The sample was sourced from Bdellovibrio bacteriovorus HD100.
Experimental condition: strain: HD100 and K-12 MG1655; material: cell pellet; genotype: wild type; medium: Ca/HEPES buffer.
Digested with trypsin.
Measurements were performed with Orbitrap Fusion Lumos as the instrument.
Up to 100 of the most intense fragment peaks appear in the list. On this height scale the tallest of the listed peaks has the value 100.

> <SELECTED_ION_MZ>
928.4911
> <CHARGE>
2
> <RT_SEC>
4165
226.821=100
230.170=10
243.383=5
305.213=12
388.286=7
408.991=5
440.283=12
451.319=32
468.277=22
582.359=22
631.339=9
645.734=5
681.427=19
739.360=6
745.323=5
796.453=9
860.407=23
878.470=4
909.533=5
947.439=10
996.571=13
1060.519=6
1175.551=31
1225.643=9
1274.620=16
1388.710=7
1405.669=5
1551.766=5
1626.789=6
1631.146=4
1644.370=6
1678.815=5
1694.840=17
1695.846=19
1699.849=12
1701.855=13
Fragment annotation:
305.21 → whole tag
440.28 → a1
451.32 → y1
468.28 → b1
582.36 → y2
631.34 → b2
681.43 → y3
796.45 → y4
860.41 → b4
909.53 → y5
947.44 → b5
996.57 → y6
1060.52 → b6
1175.55 → b7
1225.64 → y8
1274.62 → b8
1388.71 → y9
1405.67 → b9
Putative peptide: [TMTpro]-YYNDSLDVMK[TMTpro] (confidence 0.99)
Theoretical neutral mass: 1854.9683 Da
Precursor error: -0.3 ppm
Matched intensity: 53%
Protein match: Hypthetical protein (Bd2100, Q6MLB4)
Protein positions: 418-427
Order not fixed by the main ion series: N3-D4